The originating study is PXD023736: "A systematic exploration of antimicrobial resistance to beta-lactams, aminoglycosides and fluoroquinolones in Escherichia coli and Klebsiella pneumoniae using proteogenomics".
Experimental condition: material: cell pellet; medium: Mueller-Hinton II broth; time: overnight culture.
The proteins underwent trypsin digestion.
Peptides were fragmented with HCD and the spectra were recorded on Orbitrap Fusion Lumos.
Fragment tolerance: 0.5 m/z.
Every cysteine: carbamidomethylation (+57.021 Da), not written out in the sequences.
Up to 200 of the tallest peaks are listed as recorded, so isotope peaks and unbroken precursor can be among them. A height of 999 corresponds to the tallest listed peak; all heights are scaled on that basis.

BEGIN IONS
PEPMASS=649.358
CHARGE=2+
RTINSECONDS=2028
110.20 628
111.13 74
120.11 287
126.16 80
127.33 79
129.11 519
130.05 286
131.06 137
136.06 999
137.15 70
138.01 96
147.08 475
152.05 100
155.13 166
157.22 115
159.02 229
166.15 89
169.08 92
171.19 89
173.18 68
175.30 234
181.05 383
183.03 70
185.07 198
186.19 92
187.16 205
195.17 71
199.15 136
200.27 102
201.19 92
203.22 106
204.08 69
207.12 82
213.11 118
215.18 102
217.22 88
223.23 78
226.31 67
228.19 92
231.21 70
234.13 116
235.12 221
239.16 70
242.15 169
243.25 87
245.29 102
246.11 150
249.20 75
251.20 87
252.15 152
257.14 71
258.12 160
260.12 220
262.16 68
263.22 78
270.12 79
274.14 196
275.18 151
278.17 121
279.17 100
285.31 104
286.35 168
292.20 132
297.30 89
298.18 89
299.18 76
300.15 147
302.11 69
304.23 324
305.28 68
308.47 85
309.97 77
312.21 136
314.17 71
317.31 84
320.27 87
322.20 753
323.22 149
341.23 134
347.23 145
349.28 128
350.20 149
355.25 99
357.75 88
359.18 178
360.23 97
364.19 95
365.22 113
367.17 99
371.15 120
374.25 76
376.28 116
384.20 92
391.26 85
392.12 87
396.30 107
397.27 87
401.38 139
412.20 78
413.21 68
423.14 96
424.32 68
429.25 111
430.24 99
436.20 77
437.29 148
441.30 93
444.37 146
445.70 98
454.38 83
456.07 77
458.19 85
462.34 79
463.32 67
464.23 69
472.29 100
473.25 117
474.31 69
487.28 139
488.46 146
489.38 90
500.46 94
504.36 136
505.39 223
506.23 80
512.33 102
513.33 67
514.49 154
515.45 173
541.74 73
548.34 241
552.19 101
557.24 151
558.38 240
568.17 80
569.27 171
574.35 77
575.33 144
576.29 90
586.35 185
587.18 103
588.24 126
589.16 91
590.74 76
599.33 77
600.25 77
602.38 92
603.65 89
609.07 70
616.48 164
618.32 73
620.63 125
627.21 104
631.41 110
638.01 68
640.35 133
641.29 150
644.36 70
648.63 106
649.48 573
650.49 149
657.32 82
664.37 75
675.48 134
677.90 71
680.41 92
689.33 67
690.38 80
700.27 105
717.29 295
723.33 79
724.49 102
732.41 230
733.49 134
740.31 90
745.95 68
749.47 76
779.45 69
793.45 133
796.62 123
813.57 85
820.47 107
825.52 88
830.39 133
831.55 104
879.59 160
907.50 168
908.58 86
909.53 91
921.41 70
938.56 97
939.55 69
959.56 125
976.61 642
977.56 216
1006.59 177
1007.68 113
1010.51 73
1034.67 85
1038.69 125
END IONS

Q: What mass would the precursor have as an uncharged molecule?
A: 1296.701 Da. Working: subtract the proton mass 1.00728 from the m/z, then multiply by 2.

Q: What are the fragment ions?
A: 147.08 y1 | 260.12 y2 | 505.39 y4 | 618.32 y5 | 675.48 y6 | 732.41 y7 | 879.59 y8 | 976.61 y9 | 185.07 b2 | 322.20 b3 | 680.41 b7 | 793.45 b8 | 907.50 b9 | 129.11 y1-H2O | 374.25 y3-NH3 | 304.23 b3-H2O | 548.34 b5-H2O | 157.22 a2 | 391.26 y3 or a4 | 640.35 prec-H2O^2 | 110.20 imm. H | 120.11 imm. F | 506.23 y4 M+1 | 733.49 y7 M+1 | 908.58 b9 M+1 | 977.56 y9 M+1

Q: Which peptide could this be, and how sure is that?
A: ALHPFGGINMIK (confidence 99%)

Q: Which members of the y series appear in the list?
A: y1, y2, y4, y5, y6, y7, y8 and y9.

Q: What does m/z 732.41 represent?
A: m/z 732.41 corresponds to y7, i.e. the last 7 residues (GGINMIK), charge 1+.

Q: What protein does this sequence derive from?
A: PFL-like enzyme TdcE (tdcE, P42632), residues 113 to 124.